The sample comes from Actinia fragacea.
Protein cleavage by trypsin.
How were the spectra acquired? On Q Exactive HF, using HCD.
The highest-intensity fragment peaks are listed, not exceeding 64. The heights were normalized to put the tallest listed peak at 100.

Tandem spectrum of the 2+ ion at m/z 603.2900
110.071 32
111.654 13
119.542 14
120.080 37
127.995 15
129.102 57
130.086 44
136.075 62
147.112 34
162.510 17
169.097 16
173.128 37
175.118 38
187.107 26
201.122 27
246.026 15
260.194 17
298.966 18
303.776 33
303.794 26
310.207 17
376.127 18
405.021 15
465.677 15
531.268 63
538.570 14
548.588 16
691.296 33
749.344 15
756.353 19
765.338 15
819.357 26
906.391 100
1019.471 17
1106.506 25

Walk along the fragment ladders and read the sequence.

With m/z 603.2900 and charge 2+, the precursor has a neutral mass of 1204.565 Da.

Take water plus a proton (19.018) as the start and read the y series from the C-terminus:
y1 175.118: +156.100 = R
y 531.268: +356.150 = residues left unassigned
y 691.296: +160.028 = C(+57.02)
y 819.357: +128.061 = Q
y 906.391: +87.034 = S
y 1019.471: +113.080 = L/I
y 1106.506: +87.035 = S
The whole peptide (MH+) lies 99.07 above the last y ion, matching V

What the steps support is VSLSQC[+57.0215](356.150 Da)R; they leave the rest open. I and L are not distinguished.

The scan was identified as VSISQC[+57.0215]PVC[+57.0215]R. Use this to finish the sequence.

Gap 356.150 -> PVC[+57.0215] (356.152)
Whole peptide: calculated 1204.569 Da, measured 1204.565.

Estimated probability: 0.99
Peaks accounted for:
m/z 169.097: b2-H2O
m/z 175.118: y1
m/z 187.107: b2
m/z 376.127: internal SQC[+57.0215]
m/z 531.268: y4
m/z 691.296: y5
m/z 819.357: y6
m/z 906.391: y7
m/z 1019.471: y8
m/z 1106.506: y9